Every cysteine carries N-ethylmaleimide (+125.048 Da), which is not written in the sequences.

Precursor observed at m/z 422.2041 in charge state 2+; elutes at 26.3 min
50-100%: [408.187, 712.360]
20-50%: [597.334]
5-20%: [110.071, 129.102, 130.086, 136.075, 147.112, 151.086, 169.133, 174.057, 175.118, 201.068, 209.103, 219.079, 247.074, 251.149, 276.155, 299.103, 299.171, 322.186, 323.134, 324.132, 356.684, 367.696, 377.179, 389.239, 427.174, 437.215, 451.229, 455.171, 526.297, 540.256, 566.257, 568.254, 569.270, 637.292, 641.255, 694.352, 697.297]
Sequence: MDAHLEK
Certainty: very strong
Modifications: none | Elemental formula: C35H58N10O12S | Calculated mass: 842.3956 Da | Backbone bonds with an ion: 6 of 6 | Precursor neutral mass: 842.394 Da | Specificity: one end was not made by the enzyme | Stretches of unproven order: none
Fragment annotation: y1 +K = 147.112; y2 +E = 276.155; y3 +L = 389.239; y4 +H = 526.297; y5 +A = 597.334; y5 2+ = 299.171; y6 +D = 712.360; y6 2+ = 356.684; b2 +MD = 247.074; b4 +AH = 455.171; b5 +L = 568.254; b6 +E = 697.297; y1-H2O = 129.102; y1-NH3 = 130.086; y6-H2O = 694.352; a2 = 219.079; a4 = 427.174; a5 = 540.256; int AH = 209.103; int HL = 251.149; int AHL = 322.186; int DAH = 324.132; int DAHL = 437.215; int AHLE = 451.229; imm H = 110.071

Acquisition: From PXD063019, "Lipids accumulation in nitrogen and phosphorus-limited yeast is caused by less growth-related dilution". Species in the dataset: Yarrowia lipolytica and Rhodotorula toruloides. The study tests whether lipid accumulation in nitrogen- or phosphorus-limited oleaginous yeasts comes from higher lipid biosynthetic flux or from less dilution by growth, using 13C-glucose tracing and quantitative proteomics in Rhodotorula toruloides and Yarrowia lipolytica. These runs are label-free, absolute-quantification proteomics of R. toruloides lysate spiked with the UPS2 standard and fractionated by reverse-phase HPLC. The digestion used trypsin. The peptide ions were fragmented by HCD.